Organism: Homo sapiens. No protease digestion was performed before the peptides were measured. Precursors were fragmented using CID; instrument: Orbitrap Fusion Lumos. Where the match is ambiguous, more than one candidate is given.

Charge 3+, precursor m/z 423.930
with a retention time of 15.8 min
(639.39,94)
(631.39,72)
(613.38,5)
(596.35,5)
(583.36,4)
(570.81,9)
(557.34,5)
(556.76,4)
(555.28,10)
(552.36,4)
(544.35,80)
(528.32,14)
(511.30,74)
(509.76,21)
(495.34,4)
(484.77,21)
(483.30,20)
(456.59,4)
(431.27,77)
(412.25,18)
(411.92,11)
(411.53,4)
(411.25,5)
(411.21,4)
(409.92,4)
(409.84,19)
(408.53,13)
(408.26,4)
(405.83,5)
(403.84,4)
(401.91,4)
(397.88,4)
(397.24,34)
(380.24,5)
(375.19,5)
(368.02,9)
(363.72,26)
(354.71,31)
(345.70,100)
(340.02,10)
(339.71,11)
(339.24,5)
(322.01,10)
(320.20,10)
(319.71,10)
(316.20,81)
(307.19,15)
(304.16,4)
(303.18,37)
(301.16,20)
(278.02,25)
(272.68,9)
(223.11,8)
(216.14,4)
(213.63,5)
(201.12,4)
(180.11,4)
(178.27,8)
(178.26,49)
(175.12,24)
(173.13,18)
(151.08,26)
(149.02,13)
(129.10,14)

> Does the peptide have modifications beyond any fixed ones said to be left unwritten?
None.

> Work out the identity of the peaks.
175.12 [y1 +R], 303.18 [y2 +Q], 431.27 [y3 +K], 216.14 [y3++], 544.35 [y4 +L], 272.68 [y4++], 631.39 [y5 +S], 316.20 [y5++], 380.24 [y6++ +K], 301.16 [b3 +SGR], 151.08 [b3++], 511.30 [b5 +PL], 639.39 [b6 +K], 320.20 [b6++], 363.72 [b7++ +S], 613.38 [y5-H2O], 307.19 [y5-H2O++], 583.36 [y10-NH3++], 354.71 [b7-H2O++], 411.25 [b8-H2O++], 483.30 [a5], 173.13 [int(SL-CO)], 201.12 [int(SL)], 339.24 [int(PLK)], 495.34 [int(RPLK)]

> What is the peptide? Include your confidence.
SGRPLKSLKQR
Posterior probability: 99%